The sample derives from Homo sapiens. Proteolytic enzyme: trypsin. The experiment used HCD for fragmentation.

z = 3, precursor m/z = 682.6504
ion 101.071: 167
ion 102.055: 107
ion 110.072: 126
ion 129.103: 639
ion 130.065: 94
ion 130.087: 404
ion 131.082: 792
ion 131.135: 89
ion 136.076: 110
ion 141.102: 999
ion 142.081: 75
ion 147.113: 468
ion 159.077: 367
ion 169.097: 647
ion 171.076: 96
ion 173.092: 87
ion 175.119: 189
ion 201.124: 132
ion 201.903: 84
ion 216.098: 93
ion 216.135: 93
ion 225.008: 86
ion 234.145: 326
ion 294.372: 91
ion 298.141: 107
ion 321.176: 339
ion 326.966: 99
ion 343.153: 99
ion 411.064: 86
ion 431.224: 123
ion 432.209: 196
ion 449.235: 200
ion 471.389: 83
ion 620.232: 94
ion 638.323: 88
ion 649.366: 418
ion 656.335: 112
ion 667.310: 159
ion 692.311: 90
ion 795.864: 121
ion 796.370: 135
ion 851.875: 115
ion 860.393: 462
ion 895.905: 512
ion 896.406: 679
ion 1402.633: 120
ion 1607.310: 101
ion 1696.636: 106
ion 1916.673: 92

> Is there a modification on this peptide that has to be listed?
Yes. On the peptide: carbamidomethylation on C12.

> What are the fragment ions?
* 147.113 = y1 +K
* 234.145 = y2 +S
* 321.176 = y3 +S
* 449.235 = y4 +Q
* 667.310 = y11²⁺
* 795.864 = y13²⁺ +EQ
* 860.393 = y14²⁺ +E
* 895.905 = y15²⁺ +A
* 159.077 = b2 +SA
* 129.103 = y1-H2O
* 130.087 = y1-NH3
* 216.135 = y2-H2O
* 431.224 = y4-H2O
* 432.209 = y4-NH3
* 851.875 = y14-NH3²⁺
* 131.082 = a2
* 141.102 = int(AP-CO)
* 169.097 = int(AP)
* 216.098 = int(QS)
* 298.141 = int(PAE)
* 101.071 = imm Q
* 102.055 = imm E
* 796.370 = y13²⁺ 13C
* 896.406 = y15²⁺ 13C

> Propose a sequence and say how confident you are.
SAPAEEQLRGPC(cam)WDQSSK (99%)